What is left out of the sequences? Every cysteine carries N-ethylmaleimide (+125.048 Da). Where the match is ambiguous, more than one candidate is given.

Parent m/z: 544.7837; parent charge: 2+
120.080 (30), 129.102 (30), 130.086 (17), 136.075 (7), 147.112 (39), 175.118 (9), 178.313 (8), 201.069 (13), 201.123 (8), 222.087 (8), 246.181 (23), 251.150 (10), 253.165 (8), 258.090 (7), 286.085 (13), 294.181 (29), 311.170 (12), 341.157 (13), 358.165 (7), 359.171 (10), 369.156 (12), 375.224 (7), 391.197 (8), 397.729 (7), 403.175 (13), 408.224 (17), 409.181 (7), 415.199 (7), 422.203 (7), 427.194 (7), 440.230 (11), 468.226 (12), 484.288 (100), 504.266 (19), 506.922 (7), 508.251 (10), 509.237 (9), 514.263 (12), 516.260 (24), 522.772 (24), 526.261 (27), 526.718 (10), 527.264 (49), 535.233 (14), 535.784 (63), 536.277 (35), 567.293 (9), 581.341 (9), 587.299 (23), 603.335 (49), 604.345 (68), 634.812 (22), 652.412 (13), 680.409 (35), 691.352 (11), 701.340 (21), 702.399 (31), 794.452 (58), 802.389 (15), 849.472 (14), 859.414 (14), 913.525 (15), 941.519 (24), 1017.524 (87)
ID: AQ[-17.0265]GFVVEEVK (favoured, 65%)
Marked peaks:
120.080  imm F
129.102  y1-H2O
130.086  y1-NH3
147.112  y1
222.087  b3-H2O
246.181  y2
369.156  b4-H2O
375.224  y3
415.199  int(Q[-17.0265]GFV)
468.226  b5-H2O
504.266  y4
535.784  parent-H2O^2+
567.293  b6-H2O
603.335  y5
702.399  y6
849.472  y7
1017.524  y9

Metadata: The study's record names Yarrowia lipolytica and Rhodotorula toruloides. The sample: strain: IFO0880; material: cells; method: label-free data-dependent acquisition, Orbitrap Fusion Lumos. enzyme=trypsin. Fragmentation was done with HCD.